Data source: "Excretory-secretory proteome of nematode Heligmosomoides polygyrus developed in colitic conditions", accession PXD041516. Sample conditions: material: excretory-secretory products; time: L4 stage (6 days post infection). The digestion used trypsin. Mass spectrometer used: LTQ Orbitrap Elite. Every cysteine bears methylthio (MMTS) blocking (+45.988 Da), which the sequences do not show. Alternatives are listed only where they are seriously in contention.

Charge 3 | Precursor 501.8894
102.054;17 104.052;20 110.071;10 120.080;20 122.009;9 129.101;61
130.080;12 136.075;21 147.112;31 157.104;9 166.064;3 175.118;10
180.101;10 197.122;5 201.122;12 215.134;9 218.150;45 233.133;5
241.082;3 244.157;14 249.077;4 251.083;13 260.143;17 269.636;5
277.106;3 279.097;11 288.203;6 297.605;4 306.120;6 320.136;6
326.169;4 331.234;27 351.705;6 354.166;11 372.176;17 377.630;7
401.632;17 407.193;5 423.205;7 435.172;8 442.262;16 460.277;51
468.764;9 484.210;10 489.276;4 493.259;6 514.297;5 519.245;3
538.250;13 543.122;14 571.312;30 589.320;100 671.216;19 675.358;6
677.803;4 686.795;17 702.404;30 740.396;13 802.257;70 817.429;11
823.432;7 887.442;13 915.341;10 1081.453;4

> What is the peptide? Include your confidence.
MKYDCDLEELAK
Conf.: secure
Next best: n/a

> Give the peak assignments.
E immonium = 102.05 | M immonium = 104.05 | y1-H2O = 129.10 | Y immonium = 136.08 | y1 = 147.11 | y2-NH3 = 201.12 | y2 = 218.15 | b2 = 260.14 | int. YD = 279.10 | y3 = 331.23 | y6++ = 351.71 | int. LEE-H2O = 354.17 | int. LEE = 372.18 | b6++ = 401.63 | int. KYD = 407.19 | b3 = 423.21 | y4-H2O = 442.26 | y4 = 460.28 | int. YDCD = 543.12 | y5-H2O = 571.31 | y5 = 589.32 | y11-H2O++ = 677.80 | y6 = 702.40 | b6 = 802.26 | y7 = 817.43 | b7 = 915.34 | y9 = 1081.45

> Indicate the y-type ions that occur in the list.
y1, y2, y3, y4, y5, y6, y7 and y9.

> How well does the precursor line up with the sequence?
The mass error is +0.6 ppm, as the calculated m/z is 501.8891.

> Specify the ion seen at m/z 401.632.
m/z 401.632 corresponds to b6++, i.e. the first 6 residues (MKYDCD), charge 2+.